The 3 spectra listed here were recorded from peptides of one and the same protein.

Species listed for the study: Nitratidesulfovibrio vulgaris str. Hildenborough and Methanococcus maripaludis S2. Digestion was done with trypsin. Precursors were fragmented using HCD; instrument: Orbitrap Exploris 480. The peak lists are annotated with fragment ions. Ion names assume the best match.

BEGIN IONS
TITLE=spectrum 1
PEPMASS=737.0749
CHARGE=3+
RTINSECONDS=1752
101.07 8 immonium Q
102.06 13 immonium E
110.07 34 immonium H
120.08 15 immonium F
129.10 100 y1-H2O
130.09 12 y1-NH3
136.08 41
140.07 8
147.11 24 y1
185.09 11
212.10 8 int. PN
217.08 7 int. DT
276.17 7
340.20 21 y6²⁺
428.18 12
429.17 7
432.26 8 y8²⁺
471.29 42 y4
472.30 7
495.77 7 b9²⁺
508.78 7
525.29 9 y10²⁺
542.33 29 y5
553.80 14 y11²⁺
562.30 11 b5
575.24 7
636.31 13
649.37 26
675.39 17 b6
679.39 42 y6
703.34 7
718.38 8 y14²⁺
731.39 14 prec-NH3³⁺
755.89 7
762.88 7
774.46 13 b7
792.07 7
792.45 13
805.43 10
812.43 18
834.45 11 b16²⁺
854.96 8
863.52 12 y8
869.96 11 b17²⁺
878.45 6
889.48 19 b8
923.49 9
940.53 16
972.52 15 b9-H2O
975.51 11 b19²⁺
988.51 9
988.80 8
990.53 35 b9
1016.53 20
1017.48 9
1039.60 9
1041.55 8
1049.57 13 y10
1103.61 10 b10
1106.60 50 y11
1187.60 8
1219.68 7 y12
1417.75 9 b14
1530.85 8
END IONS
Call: KTGQFIVDTIGGEAIHAPNIK
Estimated confidence: 99%
Likely also present: QTTDFKPSEYLDNIGEHVVGHNYVKYPYNKK, charge 5, m/z 737.57; its peaks: y5 (649.37), y6 (812.43), y7 (940.53), y8 (1039.60)

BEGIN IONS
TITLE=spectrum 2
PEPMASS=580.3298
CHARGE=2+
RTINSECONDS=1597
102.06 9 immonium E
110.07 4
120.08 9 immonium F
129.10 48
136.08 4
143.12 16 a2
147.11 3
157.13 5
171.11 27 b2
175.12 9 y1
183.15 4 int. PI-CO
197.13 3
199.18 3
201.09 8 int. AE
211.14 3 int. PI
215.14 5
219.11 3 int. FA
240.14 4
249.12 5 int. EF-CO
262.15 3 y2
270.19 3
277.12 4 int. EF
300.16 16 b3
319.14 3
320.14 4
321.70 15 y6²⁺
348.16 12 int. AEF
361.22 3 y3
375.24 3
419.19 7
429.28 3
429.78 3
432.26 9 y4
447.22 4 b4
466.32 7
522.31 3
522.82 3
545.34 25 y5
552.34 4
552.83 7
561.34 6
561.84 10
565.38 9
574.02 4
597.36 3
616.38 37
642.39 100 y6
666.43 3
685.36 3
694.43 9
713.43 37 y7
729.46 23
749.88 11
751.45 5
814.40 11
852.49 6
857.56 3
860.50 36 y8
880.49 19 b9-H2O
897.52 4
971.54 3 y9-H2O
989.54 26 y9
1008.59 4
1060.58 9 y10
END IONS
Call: VAEFAPIAVSR
Estimated confidence: 99%
Likely also present: RLPVVEGEKLAGIVTR, charge 3, m/z 579.69; its peaks: b2 (270.19), y3 (375.24), b4 (466.32), b5 (565.38), y6 (616.38), b6 (694.43), y7 (729.46), b7 (751.45), y8 (857.56), b9 (1008.59)

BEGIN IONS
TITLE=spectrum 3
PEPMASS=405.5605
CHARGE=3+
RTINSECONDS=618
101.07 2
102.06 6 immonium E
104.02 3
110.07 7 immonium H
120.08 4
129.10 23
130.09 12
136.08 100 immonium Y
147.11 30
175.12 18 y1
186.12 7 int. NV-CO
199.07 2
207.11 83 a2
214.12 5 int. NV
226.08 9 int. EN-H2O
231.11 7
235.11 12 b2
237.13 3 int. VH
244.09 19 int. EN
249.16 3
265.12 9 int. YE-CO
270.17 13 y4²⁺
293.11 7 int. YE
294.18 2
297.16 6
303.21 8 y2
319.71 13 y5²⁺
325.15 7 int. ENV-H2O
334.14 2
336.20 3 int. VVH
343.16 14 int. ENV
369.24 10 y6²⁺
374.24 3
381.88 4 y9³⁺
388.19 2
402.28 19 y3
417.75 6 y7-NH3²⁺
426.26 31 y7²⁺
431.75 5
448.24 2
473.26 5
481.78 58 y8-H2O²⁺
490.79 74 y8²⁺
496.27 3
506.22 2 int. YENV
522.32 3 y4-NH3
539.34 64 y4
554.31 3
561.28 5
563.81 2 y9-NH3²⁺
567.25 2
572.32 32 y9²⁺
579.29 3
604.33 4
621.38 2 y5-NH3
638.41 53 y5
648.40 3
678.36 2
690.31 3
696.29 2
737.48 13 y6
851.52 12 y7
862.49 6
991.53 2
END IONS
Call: AYENVVHVKR
Estimated confidence: 99%

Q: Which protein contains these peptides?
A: Coenzyme F420 hydrogenase subunit alpha (frcA, Q6LZ09, Methanococcus maripaludis).

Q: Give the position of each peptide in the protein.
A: VAEFAPIAVSR (51-61), KTGQFIVDTIGGEAIHAPNIK (135-155), AYENVVHVKR (289-298).

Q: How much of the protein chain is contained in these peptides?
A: 42 of 410 residues covered (10%).